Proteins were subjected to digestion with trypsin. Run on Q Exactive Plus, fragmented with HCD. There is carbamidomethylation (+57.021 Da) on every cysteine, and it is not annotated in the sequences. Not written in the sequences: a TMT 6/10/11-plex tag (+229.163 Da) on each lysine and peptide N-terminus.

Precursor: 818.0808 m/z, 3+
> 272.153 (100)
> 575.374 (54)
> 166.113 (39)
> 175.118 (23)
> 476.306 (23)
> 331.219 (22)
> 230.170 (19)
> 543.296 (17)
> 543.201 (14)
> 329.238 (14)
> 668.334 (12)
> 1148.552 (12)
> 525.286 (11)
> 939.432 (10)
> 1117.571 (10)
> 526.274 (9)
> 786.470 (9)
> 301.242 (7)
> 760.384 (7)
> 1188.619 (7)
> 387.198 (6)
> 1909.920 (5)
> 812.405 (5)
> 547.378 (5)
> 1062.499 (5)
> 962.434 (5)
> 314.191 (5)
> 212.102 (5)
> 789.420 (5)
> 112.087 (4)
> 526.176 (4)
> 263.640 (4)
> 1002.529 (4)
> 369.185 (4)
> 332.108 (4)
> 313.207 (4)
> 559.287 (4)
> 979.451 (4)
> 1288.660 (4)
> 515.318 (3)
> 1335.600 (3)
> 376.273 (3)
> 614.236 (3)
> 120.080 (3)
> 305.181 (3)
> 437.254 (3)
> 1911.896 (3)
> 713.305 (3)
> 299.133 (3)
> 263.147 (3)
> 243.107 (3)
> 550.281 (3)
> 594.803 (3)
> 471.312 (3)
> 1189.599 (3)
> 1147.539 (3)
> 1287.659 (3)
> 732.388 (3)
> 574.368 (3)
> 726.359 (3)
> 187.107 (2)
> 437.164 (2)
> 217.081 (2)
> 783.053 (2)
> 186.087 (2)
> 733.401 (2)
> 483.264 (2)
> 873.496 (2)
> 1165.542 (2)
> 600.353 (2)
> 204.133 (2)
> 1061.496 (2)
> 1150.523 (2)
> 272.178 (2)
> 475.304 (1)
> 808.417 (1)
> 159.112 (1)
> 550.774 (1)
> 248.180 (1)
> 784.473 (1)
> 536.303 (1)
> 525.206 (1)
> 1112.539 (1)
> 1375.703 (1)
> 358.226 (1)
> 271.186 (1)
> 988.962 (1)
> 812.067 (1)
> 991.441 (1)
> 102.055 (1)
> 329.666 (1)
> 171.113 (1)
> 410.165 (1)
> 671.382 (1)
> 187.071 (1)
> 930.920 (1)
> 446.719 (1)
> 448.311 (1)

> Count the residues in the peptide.
Its length is 20 residues.

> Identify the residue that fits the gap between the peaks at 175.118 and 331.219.
A gap of 156.101 fits arginine (R), residue mass 156.101.

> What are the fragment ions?
272.15,y4++
575.37,b3
166.11,y2++
175.12,y1
476.31,b2
331.22,y2
230.17,tag ion
543.30,y4
543.20,internal-PNSED
329.24,b1
668.33,y12++
525.29,y4-H2O
939.43,y17++
1117.57,b8
526.27,y4-NH3
786.47,b5
301.24,a1
1909.92,b16
812.41,prec-NH3+++
547.38,a3
1062.50,y19++
962.43,y8-NH3
314.19,y2-NH3
212.10,internal-PN
112.09,imm R-NH3
263.64,y4-NH3++
369.19,internal-PDR
332.11,internal-SED
313.21,y2-H2O
979.45,y8
614.24,internal-PNSEDA
120.08,imm F
299.13,internal-PNS
263.15,y4-H2O++
1147.54,y10-H2O
187.11,internal-VS
437.16,internal-SSFD
217.08,internal-SE
873.50,b6
1061.50,y9-NH3
159.11,internal-VS-CO
988.96,y18++
102.06,imm E
329.67,y5++
171.11,internal-AV
187.07,internal-DA
930.92,y17-NH3++
446.72,y7++
448.31,a2

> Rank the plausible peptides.
  VFVPNSEDAVSVSSFDPDRR (confidence 99%)

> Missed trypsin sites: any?
Cleavage did not occur after R19; the total is 1.

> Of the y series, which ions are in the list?
y1, y2, y4, y5, y7, y8, y12, y17, y18 and y19.

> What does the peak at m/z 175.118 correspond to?
Peak m/z 175.118 -> y1: the last residue (R), charge 1+.

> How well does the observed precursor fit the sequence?
Theoretical m/z 818.0817; mass error -1.1 ppm.